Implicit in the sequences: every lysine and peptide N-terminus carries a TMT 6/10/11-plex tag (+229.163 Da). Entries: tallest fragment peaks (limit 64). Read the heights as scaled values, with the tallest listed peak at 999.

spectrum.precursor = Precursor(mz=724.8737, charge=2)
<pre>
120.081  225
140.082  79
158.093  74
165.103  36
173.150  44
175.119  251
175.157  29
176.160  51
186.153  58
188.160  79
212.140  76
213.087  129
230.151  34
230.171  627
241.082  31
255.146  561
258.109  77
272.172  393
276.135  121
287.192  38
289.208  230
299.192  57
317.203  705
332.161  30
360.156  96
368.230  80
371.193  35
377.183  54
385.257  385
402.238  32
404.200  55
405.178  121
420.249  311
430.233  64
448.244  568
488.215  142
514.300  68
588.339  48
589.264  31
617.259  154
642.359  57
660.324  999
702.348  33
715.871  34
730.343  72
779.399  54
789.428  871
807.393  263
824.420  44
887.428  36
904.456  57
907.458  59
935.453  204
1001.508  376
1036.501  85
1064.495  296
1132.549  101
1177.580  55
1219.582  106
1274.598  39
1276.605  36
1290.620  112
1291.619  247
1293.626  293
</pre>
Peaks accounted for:
| m/z | ion |
|---|---|
| 175.119 | y1 +R |
| 272.172 | y2 +P |
| 385.257 | y3 +L |
| 514.300 | y4 +E |
| 642.359 | y5 +Q |
| 789.428 | y6 +F |
| 904.456 | y7 +D |
| 1001.508 | y8 +P |
| 1132.549 | y9 +M |
| 317.203 | b1 +S |
| 448.244 | b2 +M |
| 660.324 | b4 +PD |
| 807.393 | b5 +F |
| 935.453 | b6 +Q |
| 1064.495 | b7 +E |
| 1177.580 | b8 +L |
| 158.093 | y1-NH3 |
| 255.146 | y2-NH3 |
| 368.230 | y3-NH3 |
| 887.428 | y7-NH3 |
| 430.233 | b2-H2O |
| 289.208 | a1 |
| 420.249 | a2 |
| 779.399 | a5 |
| 907.458 | a6 |
| 1036.501 | a7 |
| 715.871 | precursor-H2O++ |
| 213.087 | int. PD |
| 258.109 | int. QE |
| 276.135 | int. FQ |
| 360.156 | int. PDF |
| 371.193 | int. QEL |
| 405.178 | int. FQE |
| 488.215 | int. PDFQ |
| 617.259 | int. PDFQE |
| 730.343 | int. PDFQEL |
| 120.081 | F immonium |
| 230.171 | whole tag |
Call: SMPDFQELPR (high)
Chemical formula: C61[13C]4H102N15[15N]O19S
Calculated mass: 1447.7332 Da
Backbone bonds with an ion: 9 of 9
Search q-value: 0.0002
From protein: Junctophilin (jp, Q966S5)
Residues: 972-981
Protein's organism: Drosophila melanogaster
Residues whose order the peaks leave open: none

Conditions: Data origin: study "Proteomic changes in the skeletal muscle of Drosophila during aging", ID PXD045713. Sample species: Drosophila melanogaster. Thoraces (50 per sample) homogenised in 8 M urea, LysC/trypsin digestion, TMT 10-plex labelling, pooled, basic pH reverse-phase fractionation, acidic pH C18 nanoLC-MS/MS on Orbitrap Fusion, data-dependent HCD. Conditions of this sample: run type: fraction series; strain: w1118; material: thorax (skeletal muscle), male; mixed conditions: age 1 week and 8 weeks; fraction: 15. The enzyme used for digestion was trypsin. Spectra were recorded on Orbitrap Fusion using HCD fragmentation.